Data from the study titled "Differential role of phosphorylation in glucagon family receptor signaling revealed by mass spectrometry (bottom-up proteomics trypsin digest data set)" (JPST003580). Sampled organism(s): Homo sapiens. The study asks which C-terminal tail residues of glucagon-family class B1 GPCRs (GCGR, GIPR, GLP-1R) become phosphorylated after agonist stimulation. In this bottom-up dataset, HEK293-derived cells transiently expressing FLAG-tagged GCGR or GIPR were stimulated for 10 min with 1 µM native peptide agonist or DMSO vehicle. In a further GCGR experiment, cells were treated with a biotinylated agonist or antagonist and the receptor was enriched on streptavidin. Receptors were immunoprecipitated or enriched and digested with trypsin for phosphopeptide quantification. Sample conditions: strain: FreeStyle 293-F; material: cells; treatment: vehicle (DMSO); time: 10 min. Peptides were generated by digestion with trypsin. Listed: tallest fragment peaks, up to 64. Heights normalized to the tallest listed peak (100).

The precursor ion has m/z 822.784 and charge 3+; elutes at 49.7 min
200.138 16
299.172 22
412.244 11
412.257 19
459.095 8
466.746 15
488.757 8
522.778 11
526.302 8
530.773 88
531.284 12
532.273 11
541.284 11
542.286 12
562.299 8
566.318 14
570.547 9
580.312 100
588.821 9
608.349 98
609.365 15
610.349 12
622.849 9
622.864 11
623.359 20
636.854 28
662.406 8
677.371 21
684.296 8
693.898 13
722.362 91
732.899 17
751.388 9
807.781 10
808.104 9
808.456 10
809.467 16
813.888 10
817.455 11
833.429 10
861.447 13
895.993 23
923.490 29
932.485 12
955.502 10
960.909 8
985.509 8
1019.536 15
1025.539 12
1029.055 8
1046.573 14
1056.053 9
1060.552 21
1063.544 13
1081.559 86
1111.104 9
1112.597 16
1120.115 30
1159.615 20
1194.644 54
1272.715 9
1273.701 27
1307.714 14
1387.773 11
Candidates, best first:
1. [+57.0215]-GLAIQHPGTQVLIGTDSIPNLHK (confidence 65%)
Observed mass: 2465.330 Da
Interpreted peaks: 200.138 = a2; 299.172 = b3; 412.257 = b4; 466.746 = b9(2+); 530.773 = b10(2+); 532.273 = y10-H2O(2+); 541.284 = y10(2+); 580.312 = b11(2+); 588.821 = y11-H2O(2+); 608.349 = y5; 636.854 = b12(2+); 677.371 = b6; 808.456 = y7; 923.490 = y8; 932.485 = b9; 955.502 = y18-NH3(2+); 1019.536 = y19-NH3(2+); 1060.552 = b10; 1063.544 = y10-H2O; 1081.559 = y10; 1111.104 = y21-H2O(2+); 1120.115 = y21(2+); 1159.615 = b11; 1194.644 = y11; 1272.715 = b12; 1307.714 = y12